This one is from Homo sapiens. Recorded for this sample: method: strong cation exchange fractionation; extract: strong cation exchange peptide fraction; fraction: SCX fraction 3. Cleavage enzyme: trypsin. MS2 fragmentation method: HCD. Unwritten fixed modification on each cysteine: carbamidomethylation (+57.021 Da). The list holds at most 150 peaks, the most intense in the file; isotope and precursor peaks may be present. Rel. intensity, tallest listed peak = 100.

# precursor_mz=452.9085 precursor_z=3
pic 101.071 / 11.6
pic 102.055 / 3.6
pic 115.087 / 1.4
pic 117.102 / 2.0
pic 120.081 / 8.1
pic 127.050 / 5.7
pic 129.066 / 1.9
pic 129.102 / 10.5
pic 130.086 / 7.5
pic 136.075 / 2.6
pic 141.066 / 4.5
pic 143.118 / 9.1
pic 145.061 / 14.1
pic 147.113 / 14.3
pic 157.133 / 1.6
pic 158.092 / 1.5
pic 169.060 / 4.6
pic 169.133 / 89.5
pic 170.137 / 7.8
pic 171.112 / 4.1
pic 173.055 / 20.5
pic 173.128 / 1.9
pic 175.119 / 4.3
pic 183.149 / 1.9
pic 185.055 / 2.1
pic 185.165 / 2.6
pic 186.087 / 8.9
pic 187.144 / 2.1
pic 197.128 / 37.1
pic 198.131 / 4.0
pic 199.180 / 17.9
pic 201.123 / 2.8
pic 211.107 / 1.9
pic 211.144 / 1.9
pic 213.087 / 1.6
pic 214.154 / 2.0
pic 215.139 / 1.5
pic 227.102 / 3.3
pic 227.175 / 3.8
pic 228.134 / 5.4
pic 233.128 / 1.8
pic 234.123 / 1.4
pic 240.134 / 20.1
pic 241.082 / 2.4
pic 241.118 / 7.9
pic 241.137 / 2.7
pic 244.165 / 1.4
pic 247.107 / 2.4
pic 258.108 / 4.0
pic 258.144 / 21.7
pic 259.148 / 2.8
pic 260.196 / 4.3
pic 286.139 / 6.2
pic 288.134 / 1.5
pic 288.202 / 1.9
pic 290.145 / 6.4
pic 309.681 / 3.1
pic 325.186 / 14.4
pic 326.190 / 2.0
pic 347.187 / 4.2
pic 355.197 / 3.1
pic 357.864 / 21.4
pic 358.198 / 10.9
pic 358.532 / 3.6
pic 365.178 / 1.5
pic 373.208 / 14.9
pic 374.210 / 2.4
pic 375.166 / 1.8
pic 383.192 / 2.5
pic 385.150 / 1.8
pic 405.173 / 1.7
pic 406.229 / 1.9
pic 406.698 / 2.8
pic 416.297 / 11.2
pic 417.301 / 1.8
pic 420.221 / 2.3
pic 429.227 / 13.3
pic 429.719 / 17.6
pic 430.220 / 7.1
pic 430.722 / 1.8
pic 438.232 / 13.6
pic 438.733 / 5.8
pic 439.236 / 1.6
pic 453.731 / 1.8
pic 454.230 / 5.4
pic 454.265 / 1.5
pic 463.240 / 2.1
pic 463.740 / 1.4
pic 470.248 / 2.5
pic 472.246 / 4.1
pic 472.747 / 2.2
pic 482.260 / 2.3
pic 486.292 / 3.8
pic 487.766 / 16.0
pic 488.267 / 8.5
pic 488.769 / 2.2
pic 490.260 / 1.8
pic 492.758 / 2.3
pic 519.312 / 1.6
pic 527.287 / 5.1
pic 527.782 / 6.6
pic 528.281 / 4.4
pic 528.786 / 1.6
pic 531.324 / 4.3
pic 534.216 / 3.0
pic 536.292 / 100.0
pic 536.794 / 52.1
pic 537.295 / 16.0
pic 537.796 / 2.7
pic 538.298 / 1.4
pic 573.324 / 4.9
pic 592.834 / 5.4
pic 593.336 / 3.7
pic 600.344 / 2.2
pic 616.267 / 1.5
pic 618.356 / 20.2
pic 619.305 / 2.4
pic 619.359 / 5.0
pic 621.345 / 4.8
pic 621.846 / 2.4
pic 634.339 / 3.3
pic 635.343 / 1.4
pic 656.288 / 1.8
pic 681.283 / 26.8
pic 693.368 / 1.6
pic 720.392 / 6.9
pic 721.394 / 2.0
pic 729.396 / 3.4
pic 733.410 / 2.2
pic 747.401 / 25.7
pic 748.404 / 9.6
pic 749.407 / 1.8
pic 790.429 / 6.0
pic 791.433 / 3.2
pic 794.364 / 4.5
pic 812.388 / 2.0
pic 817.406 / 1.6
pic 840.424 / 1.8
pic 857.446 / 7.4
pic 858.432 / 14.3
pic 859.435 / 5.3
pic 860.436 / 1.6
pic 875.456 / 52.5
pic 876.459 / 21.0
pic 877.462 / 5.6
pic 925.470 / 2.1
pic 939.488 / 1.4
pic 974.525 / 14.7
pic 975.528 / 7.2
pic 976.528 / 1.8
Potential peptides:
  N(+0.98)GLPVQESDRLK	near certain, 99%
Formula: C57H97N17O21; Cleavages seen: 11 of 11; Measured neutral mass: 1355.704 Da; Residues whose order the peaks leave open: none
Peak identities:
147.113 → y_1
260.196 → y_2
416.297 → y_3
531.324 → y_4
618.356 → y_5
309.681 → y_5(2+)
747.401 → y_6
875.456 → y_7
438.232 → y_7(2+)
974.525 → y_8
487.766 → y_8(2+)
536.292 → y_9(2+)
357.864 → y_9(3+)
592.834 → y_10(2+)
621.345 → y_11(2+)
173.055 → b_2
286.139 → b_3
383.192 → b_4
482.260 → b_5
129.102 → y_1-H2O
130.086 → y_1-NH3
600.344 → y_5-H2O
857.446 → y_7-H2O
858.432 → y_7-NH3
429.227 → y_7-H2O(2+)
429.719 → y_7-NH3(2+)
527.287 → y_9-H2O(2+)
527.782 → y_9-NH3(2+)
365.178 → b_4-H2O
145.061 → a_2
258.144 → a_3
355.197 → a_4
454.265 → a_5
143.118 → internal GL-CO
169.133 → internal PV-CO
171.112 → internal GL
183.149 → internal LP-CO
197.128 → internal PV
211.144 → internal LP
228.134 → internal VQ
258.108 → internal QE
325.186 → internal PVQ
454.230 → internal PVQE
656.288 → internal PVQESD
101.071 → imm. Q
102.055 → imm. E
170.137 → internal PV-CO 13C
198.131 → internal PV 13C
259.148 → a_3 13C
326.190 → internal PVQ 13C
358.198 → y_9(3+) 13C
358.532 → y_9(3+) 13C2
417.301 → y_3 13C
430.220 → y_7-NH3(2+) 13C
430.722 → y_7-NH3(2+) 13C2
438.733 → y_7(2+) 13C
439.236 → y_7(2+) 13C2
488.267 → y_8(2+) 13C
488.769 → y_8(2+) 13C2
528.281 → y_9-NH3(2+) 13C
528.786 → y_9-NH3(2+) 13C2
536.794 → y_9(2+) 13C
537.295 → y_9(2+) 13C2
537.796 → y_9(2+) 13C3
593.336 → y_10(2+) 13C
619.359 → y_5 13C
621.846 → y_11(2+) 13C
748.404 → y_6 13C
749.407 → y_6 13C2
859.435 → y_7-NH3 13C
860.436 → y_7-NH3 13C2
876.459 → y_7 13C
877.462 → y_7 13C2
975.528 → y_8 13C
976.528 → y_8 13C2